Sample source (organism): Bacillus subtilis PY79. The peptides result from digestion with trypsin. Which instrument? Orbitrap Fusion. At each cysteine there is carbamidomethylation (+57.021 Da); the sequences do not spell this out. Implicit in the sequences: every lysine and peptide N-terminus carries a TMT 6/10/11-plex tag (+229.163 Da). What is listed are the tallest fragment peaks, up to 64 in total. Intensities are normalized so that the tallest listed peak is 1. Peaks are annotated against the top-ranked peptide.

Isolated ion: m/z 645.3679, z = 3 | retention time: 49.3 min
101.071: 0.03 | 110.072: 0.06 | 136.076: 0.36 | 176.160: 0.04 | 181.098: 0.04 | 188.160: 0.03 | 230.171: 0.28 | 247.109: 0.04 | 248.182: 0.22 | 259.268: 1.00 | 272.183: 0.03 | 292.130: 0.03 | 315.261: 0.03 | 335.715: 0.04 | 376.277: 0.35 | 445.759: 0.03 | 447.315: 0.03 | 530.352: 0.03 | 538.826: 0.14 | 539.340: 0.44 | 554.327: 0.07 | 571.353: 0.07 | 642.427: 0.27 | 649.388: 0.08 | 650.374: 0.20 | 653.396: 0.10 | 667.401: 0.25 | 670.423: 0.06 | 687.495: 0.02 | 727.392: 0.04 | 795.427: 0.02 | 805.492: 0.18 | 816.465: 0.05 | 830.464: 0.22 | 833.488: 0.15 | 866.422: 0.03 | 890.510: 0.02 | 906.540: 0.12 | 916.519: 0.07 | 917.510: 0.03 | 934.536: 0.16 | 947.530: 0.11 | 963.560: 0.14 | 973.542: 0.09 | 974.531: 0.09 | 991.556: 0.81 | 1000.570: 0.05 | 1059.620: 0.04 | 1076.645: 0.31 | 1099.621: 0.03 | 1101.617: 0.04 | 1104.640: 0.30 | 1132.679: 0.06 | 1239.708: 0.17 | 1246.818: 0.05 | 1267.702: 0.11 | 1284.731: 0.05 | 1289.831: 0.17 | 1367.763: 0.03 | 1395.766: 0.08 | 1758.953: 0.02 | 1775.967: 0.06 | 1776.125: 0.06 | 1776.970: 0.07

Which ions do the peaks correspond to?
y1 (376.277), y2 (539.340), y3 (667.401), y4 (830.464), y6 (1000.570), y7 (1101.617), b3 (571.353), b4 (670.423), b4^2+ (335.715), b5 (833.488), b6 (934.536), b7 (991.556), b8 (1104.640), b9 (1267.702), b10 (1395.766), y3-H2O (649.388), y3-NH3 (650.374), b3-NH3 (554.327), b4-NH3 (653.396), b5-NH3 (816.465), b6-H2O (916.519), b6-NH3 (917.510), b7-H2O (973.542), b7-NH3 (974.531), a4 (642.427), a5 (805.492), a6 (906.540), a7 (963.560), a8 (1076.645), a9 (1239.708), a10 (1367.763), internal YQ (292.130), Imm-Q (101.071), Imm-Y (136.076), intact tag (230.171)

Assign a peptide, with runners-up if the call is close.
RGQVYTGLYQYK (99%)

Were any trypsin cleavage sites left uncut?
1 found, after R1.

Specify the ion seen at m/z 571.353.
That's b3 at m/z 571.353, in other words the first 3 residues (RGQ), charge 1+.